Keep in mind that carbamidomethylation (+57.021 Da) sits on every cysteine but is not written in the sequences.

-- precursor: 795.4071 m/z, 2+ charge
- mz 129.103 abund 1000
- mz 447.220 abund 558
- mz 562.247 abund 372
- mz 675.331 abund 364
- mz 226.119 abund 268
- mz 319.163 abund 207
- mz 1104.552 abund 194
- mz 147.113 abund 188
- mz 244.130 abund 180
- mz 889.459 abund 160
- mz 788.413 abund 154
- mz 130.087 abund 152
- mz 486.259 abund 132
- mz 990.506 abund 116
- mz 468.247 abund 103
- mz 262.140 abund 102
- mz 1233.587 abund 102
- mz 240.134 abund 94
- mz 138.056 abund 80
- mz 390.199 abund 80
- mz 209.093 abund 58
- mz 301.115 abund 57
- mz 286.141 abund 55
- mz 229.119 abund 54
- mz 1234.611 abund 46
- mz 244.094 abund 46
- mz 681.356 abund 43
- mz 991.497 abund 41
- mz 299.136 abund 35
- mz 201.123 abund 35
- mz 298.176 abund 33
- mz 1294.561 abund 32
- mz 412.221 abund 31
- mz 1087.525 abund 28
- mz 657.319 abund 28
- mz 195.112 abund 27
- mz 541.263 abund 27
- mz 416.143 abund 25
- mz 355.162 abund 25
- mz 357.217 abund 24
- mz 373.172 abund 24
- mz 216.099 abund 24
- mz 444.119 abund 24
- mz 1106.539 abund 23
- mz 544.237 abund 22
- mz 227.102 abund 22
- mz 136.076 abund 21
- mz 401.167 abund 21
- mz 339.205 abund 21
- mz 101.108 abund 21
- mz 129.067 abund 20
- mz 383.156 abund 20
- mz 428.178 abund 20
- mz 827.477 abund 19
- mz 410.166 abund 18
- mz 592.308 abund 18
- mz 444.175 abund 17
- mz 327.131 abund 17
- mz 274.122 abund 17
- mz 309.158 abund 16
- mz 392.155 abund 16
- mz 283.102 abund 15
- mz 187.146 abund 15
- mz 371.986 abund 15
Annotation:
- imm K, 101.108
- int. GA, 129.067
- y1-H2O, 129.103
- y1-NH3, 130.087
- y1, 147.113
- a2, 201.123
- int. NT, 216.099
- b2, 229.119
- int. EN, 244.094
- y2-H2O, 244.130
- y2, 262.140
- int. IDG, 286.141
- int. DGAG, 301.115
- y3, 319.163
- b3-H2O, 339.205
- b3, 357.217
- y4-NH3, 373.172
- y4, 390.199
- y5, 447.220
- b4-H2O, 468.247
- b4, 486.259
- y6-H2O, 544.237
- y6, 562.247
- y7-H2O, 657.319
- y7, 675.331
- y13^2, 681.356
- y8, 788.413
- y9, 889.459
- y10, 990.506
- y11-NH3, 1087.525
- y11, 1104.552
- y12, 1233.587
Best candidate: IDKENTTIIDGAGDK
ID confidence: 99%
Next best: none found
Modified residues: none | Error: +3.3 ppm | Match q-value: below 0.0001 | Precursor neutral mass: 1588.800 Da | Residues whose order the peaks leave open: I1-D2

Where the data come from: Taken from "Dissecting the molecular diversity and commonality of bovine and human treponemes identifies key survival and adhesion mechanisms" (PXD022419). Sample conditions: material: cell pellet. Protein cleavage by trypsin. Acquisition was done on Q Exactive.